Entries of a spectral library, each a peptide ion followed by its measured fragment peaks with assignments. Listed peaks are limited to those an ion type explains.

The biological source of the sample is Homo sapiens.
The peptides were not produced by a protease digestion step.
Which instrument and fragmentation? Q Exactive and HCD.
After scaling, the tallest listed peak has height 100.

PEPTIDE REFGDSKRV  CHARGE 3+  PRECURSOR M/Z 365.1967
84.045 / 14 [imm E-H2O]
84.081 / 83 [imm K-NH3]
88.040 / 11 [imm D]
102.055 / 28 [imm E]
120.081 / 22 [imm F]
236.156 / 7 [y4-H2O 2+]
245.161 / 100 [y4 2+]
274.187 / 13 [y2]
286.151 / 16 [b2]
359.191 / 11 [precursor-H2O 3+]
402.283 / 13 [y3]
405.223 / 5 [a3]
433.219 / 15 [b3]
490.242 / 13 [b4]
588.240 / 6 [b5-NH3]
605.267 / 70 [b5]
661.358 / 6 [y6]
808.433 / 18 [y7]
Estimated confidence: 0.99

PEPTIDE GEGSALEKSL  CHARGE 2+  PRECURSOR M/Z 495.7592
84.045 / 15 [imm E-H2O]
84.081 / 17 [imm K-NH3]
86.097 / 100 [imm L/I]
102.055 / 15 [imm E]
132.102 / 49 [y1]
159.077 / 42 [a2]
187.071 / 38 [b2]
201.123 / 6 [y2-H2O]
219.134 / 11 [y2]
244.093 / 7 [b3]
347.229 / 11 [y3]
476.272 / 10 [y4]
486.753 / 6 [precursor-H2O 2+]
589.356 / 12 [y5]
660.394 / 10 [y6]
804.445 / 19 [y8]
Estimated confidence: 0.99

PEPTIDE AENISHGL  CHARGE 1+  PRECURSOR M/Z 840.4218
86.097 / 12 [imm L/I]
87.056 / 3 [imm N]
110.072 / 24 [imm H]
195.088 / 4 [internal HG]
201.089 / 4 [b2]
225.098 / 23 [internal SH]
282.119 / 3 [internal SHG]
315.131 / 22 [b3]
326.182 / 100 [y3]
400.220 / 10 [a4]
413.215 / 66 [y4]
428.218 / 5 [b4]
515.243 / 10 [b5]
526.301 / 13 [y5]
624.314 / 29 [a6]
634.294 / 37 [b6-H2O]
640.339 / 13 [y6]
652.305 / 41 [b6]
709.324 / 27 [b7]
822.415 / 17 [precursor-H2O]
823.408 / 4 [precursor-NH3]
Estimated confidence: 0.99